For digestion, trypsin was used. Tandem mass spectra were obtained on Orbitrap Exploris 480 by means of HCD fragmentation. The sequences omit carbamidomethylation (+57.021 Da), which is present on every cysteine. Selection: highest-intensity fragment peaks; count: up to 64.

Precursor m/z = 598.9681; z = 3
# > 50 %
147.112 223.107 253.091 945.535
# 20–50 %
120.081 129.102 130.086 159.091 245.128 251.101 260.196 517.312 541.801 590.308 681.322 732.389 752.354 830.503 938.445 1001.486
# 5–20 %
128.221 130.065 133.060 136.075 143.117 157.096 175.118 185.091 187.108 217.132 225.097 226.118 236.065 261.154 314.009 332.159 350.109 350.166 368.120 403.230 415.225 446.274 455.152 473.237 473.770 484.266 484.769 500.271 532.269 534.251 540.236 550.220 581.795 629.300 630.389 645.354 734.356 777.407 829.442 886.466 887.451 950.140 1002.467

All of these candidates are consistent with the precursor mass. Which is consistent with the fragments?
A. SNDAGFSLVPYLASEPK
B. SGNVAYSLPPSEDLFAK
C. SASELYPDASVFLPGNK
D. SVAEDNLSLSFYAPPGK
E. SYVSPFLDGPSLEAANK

SYVSPFLDGPSLEAANK (E). Count the b and y ions that match: 2 for A, 1 for B, 3 for C, 2 for D and 14 for E.

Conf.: 0.99
Fragment annotation: a2 223.107; y1 147.112; y1-18 129.102; b2 251.101; immonium F 120.081; y1-17 130.086; b6 681.322; y10 1001.486; y7 732.389; y5 532.269; immonium Y 136.075; y4 403.230; y9 886.466; y8^2+ 415.225; internal-PFLD 473.237; y6 645.354; y8 829.442; b3-18 332.159; b3 350.166; y2 261.154; b5 534.251